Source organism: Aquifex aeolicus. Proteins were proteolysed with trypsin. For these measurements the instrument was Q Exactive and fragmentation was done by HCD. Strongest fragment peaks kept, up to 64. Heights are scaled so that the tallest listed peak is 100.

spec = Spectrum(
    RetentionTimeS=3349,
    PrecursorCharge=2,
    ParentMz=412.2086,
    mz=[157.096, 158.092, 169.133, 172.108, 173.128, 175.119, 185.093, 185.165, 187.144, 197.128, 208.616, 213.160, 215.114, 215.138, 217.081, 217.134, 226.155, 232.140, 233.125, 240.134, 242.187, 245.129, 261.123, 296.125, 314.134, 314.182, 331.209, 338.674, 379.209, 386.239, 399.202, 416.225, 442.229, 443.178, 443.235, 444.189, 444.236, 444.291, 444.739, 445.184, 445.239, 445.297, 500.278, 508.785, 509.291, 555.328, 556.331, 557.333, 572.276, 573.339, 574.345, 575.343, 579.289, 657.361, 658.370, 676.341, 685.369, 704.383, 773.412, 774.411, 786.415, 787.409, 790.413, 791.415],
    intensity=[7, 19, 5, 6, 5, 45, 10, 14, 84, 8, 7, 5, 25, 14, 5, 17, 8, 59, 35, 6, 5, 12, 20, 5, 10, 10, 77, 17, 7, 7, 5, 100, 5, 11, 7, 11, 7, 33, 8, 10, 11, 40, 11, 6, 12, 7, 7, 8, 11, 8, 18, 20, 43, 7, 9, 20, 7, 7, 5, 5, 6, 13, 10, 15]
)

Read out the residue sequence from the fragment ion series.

Converting the precursor at m/z 412.2086 (2+) to neutral mass gives 822.403 Da.

With water plus a proton (19.018) as the starting point, the y ladder from the C-terminus reads:
y1 175.119: +156.101 = R
y2 232.140: +57.021 = G
y4 416.225: +184.085 = possibly P + S (order not shown)
y5 579.289: +163.064 = Y
y6 676.341: +97.052 = P
Spacing between the final y ion and MH+: 147.07 = F

Combined: FPY(184.085 Da)GR. These steps give only the mass of each gap.

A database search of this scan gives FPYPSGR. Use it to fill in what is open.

184.085 = PS (calculated 184.085)
Peptide mass: 822.402 Da (calculated).

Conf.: 95%
Ion assignments: 416.225: y4; 232.140: y2; 175.119: y1; 579.289: y5; 215.114: y2-NH3; 676.341: y6; 158.092: y1-NH3; 338.674: y6^2; 217.134: a2; 245.129: b2; 208.616: y4^2; 399.202: y4-NH3